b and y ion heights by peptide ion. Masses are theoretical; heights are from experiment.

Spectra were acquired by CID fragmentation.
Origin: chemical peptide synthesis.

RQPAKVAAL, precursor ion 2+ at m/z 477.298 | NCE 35
203.139 21 y2 | 274.176 10 y3 | 285.167 69 b2
286.692 9 y6^2 | 291.180 2 b5^2 | 340.714 38 b6^2
373.245 6 y4 | 376.232 100 b7^2 | 382.220 4 b3
411.751 91 b8^2 | 453.257 79 b4 | 501.340 5 y5
581.352 79 b5 | 669.429 10 y7 | 680.420 79 b6
751.457 30 b7 | 797.488 2 y8 | 822.494 2 b8

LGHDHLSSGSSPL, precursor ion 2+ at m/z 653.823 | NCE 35
229.155 71 y2 | 308.172 1 b3 | 316.187 17 y3
380.690 1 b7^2 | 403.219 4 y4 | 423.199 4 b4
424.206 4 b8^2 | 460.240 4 y5 | 496.233 4 b10^2
539.749 19 b11^2 | 547.272 15 y6 | 560.258 12 b5
568.770 29 y11^2 | 588.276 43 b12^2 | 597.281 16 y12^2
634.304 9 y7 | 673.342 19 b6 | 747.388 7 y8
760.374 15 b7 | 847.406 15 b8 | 884.447 8 y9
904.427 9 b9 | 991.459 25 b10 | 999.474 1 y10
1078.491 100 b11

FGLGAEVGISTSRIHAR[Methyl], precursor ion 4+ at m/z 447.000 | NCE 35
170.776 2 y4^3 | 189.135 2 y1 | 199.119 1 y3^2
205.097 9 b2 | 260.172 1 y2 | 314.514 12 y8^3
318.181 6 b3 | 333.712 3 y5^2 | 352.209 9 y9^3
371.216 34 y10^3 | 375.203 3 b4 | 377.228 8 y6^2
397.231 2 y3 | 404.239 27 y11^3 | 427.751 23 y7^2
471.267 77 y8^2 | 489.939 37 y14^3 | 509.276 5 b15^3
510.315 1 y4 | 527.809 82 y9^2 | 532.955 2 b16^3
546.641 37 y16^3 | 556.320 100 y10^2 | 575.282 27 b6
605.854 16 y11^2 | 670.376 5 y12^2 | 674.351 6 b7
705.894 1 y13^2 | 731.372 17 b8 | 734.405 8 y14^2
844.456 2 b9

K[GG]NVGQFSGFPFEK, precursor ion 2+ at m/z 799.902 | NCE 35
276.155 5 y2 | 357.188 7 b2 | 406.203 4 y7^2
423.224 5 y3 | 438.222 3 b7^2 | 456.257 23 b3
479.737 1 y8^2 | 513.278 5 b4 | 520.277 100 y4
540.267 1 b9^2 | 588.793 3 b10^2 | 621.811 6 y11^2
641.337 13 b5 | 662.328 1 b11^2 | 667.345 12 y5
678.833 1 y12^2 | 724.366 25 y6 | 726.849 4 b12^2
788.405 12 b6 | 811.398 28 y7 | 875.437 11 b7
932.458 7 b8 | 958.467 39 y8 | 1079.527 71 b9
1086.526 9 y9 | 1143.547 67 y10 | 1176.580 3 b10
1242.615 37 y11 | 1323.648 6 b11 | 1356.658 5 y12
1452.691 9 b12